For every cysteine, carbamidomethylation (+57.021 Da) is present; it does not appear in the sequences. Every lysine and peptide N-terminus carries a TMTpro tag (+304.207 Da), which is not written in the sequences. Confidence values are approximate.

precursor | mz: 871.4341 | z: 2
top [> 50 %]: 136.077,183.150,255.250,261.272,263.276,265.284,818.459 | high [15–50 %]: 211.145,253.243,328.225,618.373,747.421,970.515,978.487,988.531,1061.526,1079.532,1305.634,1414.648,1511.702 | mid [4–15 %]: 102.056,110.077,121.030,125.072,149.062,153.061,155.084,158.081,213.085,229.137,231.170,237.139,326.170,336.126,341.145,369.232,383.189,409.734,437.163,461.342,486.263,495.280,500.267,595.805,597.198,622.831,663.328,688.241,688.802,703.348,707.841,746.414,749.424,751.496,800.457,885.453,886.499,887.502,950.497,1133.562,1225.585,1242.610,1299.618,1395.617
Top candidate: AIEEACTYGDPIV
Match confidence: secure, 99%
Mods: only the fixed ones
Precursor error: -1.6 ppm
Matched intensity: 39%
Cleavages seen: 9 of 12
Organism: Cricetulus griseus
Termini: one end was not made by the enzyme
Stretches of unproven order: A1-E3, I12-V13
Interpreted peaks:
102.056 Imm-E
136.077 Imm-Y
231.170 y2+
326.170 internal DPI
328.225 y3+
383.189 internal GDPI
437.163 internal TYGD
461.342 a2+
500.267 y5+
618.373 b3+
663.328 y6+
747.421 b4+
800.457 b5-H2O+
818.459 b5+
950.497 a6+
978.487 b6+
1061.526 b7-H2O+
1079.532 b7+
1242.610 b8+
1299.618 b9+
1414.648 b10+
1511.702 b11+

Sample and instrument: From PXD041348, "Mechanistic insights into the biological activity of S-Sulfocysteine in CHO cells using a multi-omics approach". Material from Cricetulus griseus was analysed. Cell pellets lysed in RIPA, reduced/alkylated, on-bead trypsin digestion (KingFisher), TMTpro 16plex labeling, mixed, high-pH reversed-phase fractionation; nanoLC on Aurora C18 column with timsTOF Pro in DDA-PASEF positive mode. Conditions of this sample: run type: fraction series; strain: CHO-K1 GS; material: cells; extract: tryptic peptides, high pH reversed-phase fraction; fraction: fraction 1. Proteolysis: trypsin. Spectrometer: timsTOF Pro.